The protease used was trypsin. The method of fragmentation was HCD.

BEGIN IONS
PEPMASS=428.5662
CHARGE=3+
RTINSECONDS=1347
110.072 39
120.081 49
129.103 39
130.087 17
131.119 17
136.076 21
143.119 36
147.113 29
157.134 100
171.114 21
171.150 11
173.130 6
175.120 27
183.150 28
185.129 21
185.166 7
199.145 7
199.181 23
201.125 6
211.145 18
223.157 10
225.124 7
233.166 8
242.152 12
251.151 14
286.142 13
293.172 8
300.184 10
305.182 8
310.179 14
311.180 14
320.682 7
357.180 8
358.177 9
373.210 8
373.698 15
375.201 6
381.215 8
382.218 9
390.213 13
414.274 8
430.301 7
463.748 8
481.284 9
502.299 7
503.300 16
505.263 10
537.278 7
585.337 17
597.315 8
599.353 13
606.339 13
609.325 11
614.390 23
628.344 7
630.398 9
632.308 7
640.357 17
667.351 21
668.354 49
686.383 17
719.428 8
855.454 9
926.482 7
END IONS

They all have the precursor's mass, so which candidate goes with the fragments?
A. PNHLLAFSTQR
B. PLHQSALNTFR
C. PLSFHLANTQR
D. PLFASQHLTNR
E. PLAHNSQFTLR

D
How many b and y ions match? 1 for A, 3 for B, 3 for C, 10 for D and 3 for E.

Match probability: 99%
Peak identities: 175.12 y1 | 390.21 y3 | 503.30 y4 | 640.36 y5 | 320.68 y5^2+ | 855.45 y7 | 926.48 y8 | 463.75 y8^2+ | 537.28 y9^2+ | 211.15 b2 | 183.15 a2 | 110.07 imm H | 120.08 imm F